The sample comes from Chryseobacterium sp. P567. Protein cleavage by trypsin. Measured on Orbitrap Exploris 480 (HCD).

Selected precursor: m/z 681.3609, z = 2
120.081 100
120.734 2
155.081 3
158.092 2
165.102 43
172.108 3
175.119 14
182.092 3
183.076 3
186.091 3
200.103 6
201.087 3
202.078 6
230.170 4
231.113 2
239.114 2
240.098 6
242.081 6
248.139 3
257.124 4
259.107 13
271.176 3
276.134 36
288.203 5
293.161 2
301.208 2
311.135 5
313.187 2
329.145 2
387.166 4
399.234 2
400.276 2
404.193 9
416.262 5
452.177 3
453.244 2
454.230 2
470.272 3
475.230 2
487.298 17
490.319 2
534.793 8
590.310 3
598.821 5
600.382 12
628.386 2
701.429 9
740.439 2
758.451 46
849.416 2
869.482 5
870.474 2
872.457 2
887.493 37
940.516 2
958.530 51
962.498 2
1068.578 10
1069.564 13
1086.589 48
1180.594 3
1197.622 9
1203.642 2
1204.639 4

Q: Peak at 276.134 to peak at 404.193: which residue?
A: The spacing of 128.059 matches glutamine (Q), whose residue mass is 128.059.

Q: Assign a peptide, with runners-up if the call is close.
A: FQQAEGTIAQIR [99%]

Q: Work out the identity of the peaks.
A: 120.081 = imm. F | 158.092 = y1-NH3 | 172.108 = int. QA-CO | 175.119 = y1 | 183.076 = int. AE-H2O | 200.103 = int. QA | 201.087 = int. AE | 248.139 = a2 | 257.124 = int. QQ | 259.107 = b2-NH3 | 271.176 = y2-NH3 | 276.134 = b2 | 288.203 = y2 | 311.135 = int. QAE-H2O | 313.187 = int. IAQ | 329.145 = int. QAE | 387.166 = b3-NH3 | 399.234 = y3-NH3 | 404.193 = b3 | 416.262 = y3 | 470.272 = y4-NH3 | 475.230 = b4 | 487.298 = y4 | 534.793 = y10-H2O 2+ | 598.821 = y11-H2O 2+ | 600.382 = y5 | 701.429 = y6 | 740.439 = y7-H2O | 758.451 = y7 | 869.482 = y8-H2O | 870.474 = y8-NH3 | 887.493 = y8 | 940.516 = y9-H2O | 958.530 = y9 | 1068.578 = y10-H2O | 1069.564 = y10-NH3 | 1086.589 = y10 | 1197.622 = y11-NH3

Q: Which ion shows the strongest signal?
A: At m/z 120.081: imm. F, corresponding to the immonium ion of phenylalanine.

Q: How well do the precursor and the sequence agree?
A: The computed m/z is 681.3622; the error is therefore -2.0 ppm.

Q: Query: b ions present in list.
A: b2, b3 and b4.